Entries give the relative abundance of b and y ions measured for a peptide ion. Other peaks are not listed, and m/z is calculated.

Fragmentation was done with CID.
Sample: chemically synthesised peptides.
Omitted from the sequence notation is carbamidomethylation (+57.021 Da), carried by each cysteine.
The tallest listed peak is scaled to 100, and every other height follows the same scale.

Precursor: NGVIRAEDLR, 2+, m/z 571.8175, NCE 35
175.12: 3.0 (y1)
270.67: 1.0 (b5++)
271.14: 4.0 (b3)
288.20: 79.0 (y2)
403.23: 1.0 (y3)
436.75: 5.0 (y7++)
486.29: 2.0 (y8++)
532.27: 1.0 (y4)
540.33: 2.0 (b5)
740.40: 2.0 (b7)
855.43: 100.0 (b8)

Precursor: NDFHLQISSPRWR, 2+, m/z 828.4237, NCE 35
361.20: 2.0 (y2)
514.20: 4.0 (b4)
515.28: 2.0 (y8++)
571.83: 2.0 (y9++)
614.35: 3.0 (y4)
627.29: 6.0 (b5)
640.35: 4.0 (y10++)
648.33: 1.0 (b11++)
701.38: 3.0 (y5)
713.89: 100.0 (y11++)
741.37: 1.0 (b12++)
755.35: 5.0 (b6)
771.40: 9.0 (y12++)
788.42: 8.0 (y6)
868.43: 3.0 (b7)
901.50: 3.0 (y7)
955.46: 1.0 (b8)
1029.56: 2.0 (y8)
1042.50: 1.0 (b9)
1142.64: 1.0 (y9)
1295.65: 1.0 (b11)
1481.73: 3.0 (b12)

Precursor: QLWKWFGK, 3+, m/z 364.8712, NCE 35
204.13: 33.3 (y2)
269.14: 100.0 (y4++)
333.19: 100.0 (y5++)
351.20: 77.8 (y3)
426.23: 100.0 (y6++)
473.75: 77.8 (b7++)
482.77: 22.2 (y7++)
537.28: 55.6 (y4)

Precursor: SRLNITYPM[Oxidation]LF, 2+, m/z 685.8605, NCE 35
279.17: 4.0 (y2)
426.21: 1.0 (y3)
471.27: 3.0 (b4)
523.26: 93.0 (y4)
546.78: 13.0 (b9++)
584.35: 16.0 (b5)
603.32: 37.0 (b10++)
642.34: 2.0 (y10++)
787.37: 9.0 (y6)
848.46: 100.0 (b7)
945.52: 1.0 (b8)
1092.55: 9.0 (b9)
1205.63: 1.0 (b10)

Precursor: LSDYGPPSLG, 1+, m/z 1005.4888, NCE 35
373.21: 4.0 (y4)
470.26: 71.0 (y5)
527.28: 26.0 (y6)
633.29: 4.0 (b6)
690.35: 11.0 (y7)
730.34: 9.0 (b7)
805.37: 6.0 (y8)
817.37: 18.0 (b8)
892.40: 1.0 (y9)
930.46: 100.0 (b9)

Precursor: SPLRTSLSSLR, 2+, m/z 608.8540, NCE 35
175.12: 15.1 (y1)
288.20: 9.1 (y2)
298.18: 9.1 (b3)
375.24: 12.1 (y3)
421.74: 3.0 (b8++)
454.28: 27.3 (b4)
460.27: 18.2 (y8++)
462.27: 18.2 (y4)
465.26: 6.1 (b9++)
516.81: 21.2 (y9++)
521.80: 6.1 (b10++)
555.32: 15.1 (b5)
565.34: 12.1 (y10++)
575.35: 15.1 (y5)
642.36: 6.1 (b6)
662.38: 33.3 (y6)
755.44: 27.3 (b7)
763.43: 100.0 (y7)
842.47: 21.2 (b8)
929.51: 36.4 (b9)
1042.59: 66.7 (b10)

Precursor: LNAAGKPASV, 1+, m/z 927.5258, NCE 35
299.17: 10.0 (b3)
370.21: 24.0 (b4)
373.21: 14.0 (y4)
427.23: 36.0 (b5)
501.30: 3.0 (y5)
555.32: 100.0 (b6)
558.32: 36.0 (y6)
629.36: 9.0 (y7)
652.38: 7.0 (b7)
700.40: 36.0 (y8)
723.41: 57.0 (b8)
810.45: 41.0 (b9)
814.44: 13.0 (y9)

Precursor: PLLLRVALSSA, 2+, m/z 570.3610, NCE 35
177.09: 8.0 (y2)
211.14: 17.0 (b2)
264.12: 19.0 (y3)
297.21: 2.0 (b5++)
324.23: 12.0 (b3)
346.74: 2.0 (b6++)
377.20: 15.0 (y4)
382.26: 15.0 (b7++)
408.75: 3.0 (y8++)
437.31: 6.0 (b4)
438.81: 31.0 (b8++)
448.24: 7.0 (y5)
465.29: 3.0 (y9++)
482.32: 29.0 (b9++)
521.83: 5.0 (y10++)
525.84: 18.0 (b10++)
547.31: 16.0 (y6)
593.41: 15.0 (b5)
692.48: 20.0 (b6)
703.41: 18.0 (y7)
763.52: 80.0 (b7)
816.49: 27.0 (y8)
876.60: 100.0 (b8)
929.58: 56.0 (y9)
963.63: 32.0 (b9)
1042.66: 6.0 (y10)

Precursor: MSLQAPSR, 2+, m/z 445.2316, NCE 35
175.12: 1.0 (y1)
219.08: 21.0 (b2)
262.15: 1.0 (y2)
279.65: 2.0 (y5++)
332.16: 13.0 (b3)
336.20: 48.0 (y6++)
359.20: 68.0 (y3)
379.71: 4.0 (y7++)
430.24: 100.0 (y4)
460.22: 27.0 (b4)
531.26: 26.0 (b5)
558.30: 77.0 (y5)
628.31: 1.0 (b6)
671.38: 50.0 (y6)
715.34: 1.0 (b7)
758.42: 40.0 (y7)

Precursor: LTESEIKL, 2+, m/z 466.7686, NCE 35
215.14: 34.9 (b2)
260.20: 18.1 (y2)
344.18: 3.6 (b3)
373.28: 18.1 (y3)
401.22: 14.5 (b7++)
410.23: 4.8 (y7++)
431.21: 3.6 (b4)
502.32: 6.0 (y4)
560.26: 8.4 (b5)
589.36: 27.7 (y5)
673.34: 24.1 (b6)
718.40: 100.0 (y6)
801.44: 27.7 (b7)
819.45: 19.3 (y7)

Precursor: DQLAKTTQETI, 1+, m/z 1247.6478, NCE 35
357.18: 7.5 (b3)
428.21: 30.1 (b4)
490.25: 2.1 (y4)
556.31: 12.9 (b5)
591.30: 2.1 (y5)
657.36: 68.8 (b6)
692.35: 5.4 (y6)
758.40: 29.0 (b7)
820.44: 70.9 (y7)
886.46: 57.0 (b8)
891.48: 51.6 (y8)
1004.56: 37.6 (y9)
1015.51: 100.0 (b9)
1116.55: 85.0 (b10)
1132.62: 80.7 (y10)

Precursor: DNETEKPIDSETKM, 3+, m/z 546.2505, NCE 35
230.08: 22.4 (b2)
278.15: 1.5 (y2)
298.14: 6.0 (y5++)
355.65: 7.5 (y6++)
359.12: 16.4 (b3)
379.20: 14.9 (y3)
407.68: 3.0 (b7++)
460.17: 4.5 (b4)
460.72: 23.9 (y8++)
464.22: 7.5 (b8++)
508.24: 16.4 (y4)
521.74: 7.5 (b9++)
524.77: 19.4 (y9++)
565.25: 3.0 (b10++)
589.21: 32.8 (b5)
595.28: 17.9 (y5)
629.78: 4.5 (b11++)
639.82: 79.1 (y11++)
680.30: 3.0 (b12++)
704.34: 100.0 (y12++)
710.30: 23.9 (y6)
717.30: 3.0 (b6)
744.35: 26.9 (b13++)
823.39: 1.5 (y7)
920.44: 4.5 (y8)
927.44: 4.5 (b8)
1042.47: 3.0 (b9)

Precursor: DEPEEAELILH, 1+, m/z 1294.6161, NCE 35
382.24: 2.0 (y3)
471.17: 2.0 (b4)
495.33: 6.0 (y4)
600.21: 4.0 (b5)
624.37: 4.0 (y5)
671.25: 9.0 (b6)
695.41: 8.0 (y6)
800.29: 20.0 (b7)
824.45: 6.0 (y7)
913.38: 72.0 (b8)
1026.46: 100.0 (b9)
1050.55: 38.0 (y9)
1139.55: 42.0 (b10)
1179.59: 24.0 (y10)